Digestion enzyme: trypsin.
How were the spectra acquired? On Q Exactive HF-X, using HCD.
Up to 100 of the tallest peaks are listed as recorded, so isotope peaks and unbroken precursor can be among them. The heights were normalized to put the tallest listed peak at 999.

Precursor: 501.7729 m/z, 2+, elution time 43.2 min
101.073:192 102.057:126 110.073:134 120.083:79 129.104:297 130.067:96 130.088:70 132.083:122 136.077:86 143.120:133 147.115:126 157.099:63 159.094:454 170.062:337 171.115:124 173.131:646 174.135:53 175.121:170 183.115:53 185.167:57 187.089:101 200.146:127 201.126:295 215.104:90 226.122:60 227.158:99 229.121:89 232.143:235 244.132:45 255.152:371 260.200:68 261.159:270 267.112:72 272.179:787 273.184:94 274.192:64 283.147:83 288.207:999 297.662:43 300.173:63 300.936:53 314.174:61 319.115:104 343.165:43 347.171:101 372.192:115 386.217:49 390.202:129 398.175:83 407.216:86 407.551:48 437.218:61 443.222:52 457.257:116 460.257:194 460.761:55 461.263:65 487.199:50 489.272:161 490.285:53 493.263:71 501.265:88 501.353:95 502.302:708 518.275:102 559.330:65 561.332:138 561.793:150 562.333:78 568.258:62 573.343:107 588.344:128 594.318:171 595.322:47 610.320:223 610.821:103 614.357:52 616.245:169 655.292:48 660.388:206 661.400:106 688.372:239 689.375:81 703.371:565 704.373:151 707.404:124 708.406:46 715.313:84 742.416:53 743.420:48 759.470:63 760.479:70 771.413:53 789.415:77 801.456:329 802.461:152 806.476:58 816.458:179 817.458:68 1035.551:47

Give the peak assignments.
y1 +K = 147.12; y2 +N = 261.16; y3 +E = 390.20; y4 +V = 489.27; y5 +V = 588.34; y6 +D = 703.37; y7 +I = 816.46; b2 +WI = 300.17; y1-18 = 129.10; y1-17 = 130.09; y2-17 = 244.13; y3-18 = 372.19; a2 = 272.18; prec-17^2 = 493.26; internal DVV = 314.17; internal VEN = 343.17; internal DVVE = 443.22; E immonium = 102.06; W immonium = 159.09; a2 iso1 = 273.18; y6 iso1 = 704.37; y7 iso1 = 817.46

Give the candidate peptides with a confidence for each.
WIDVVENK 0.99
Further peaks fit a co-eluting peptide: HEGYEVETVLDGR/3 at m/z 501.91, with y1 = 175.12; y2 = 232.14; b2 = 267.11; y3 = 347.17; y4 = 460.26; b4 = 487.20; y5 = 559.33; b5 = 616.25; b6 = 715.31; y7 = 789.42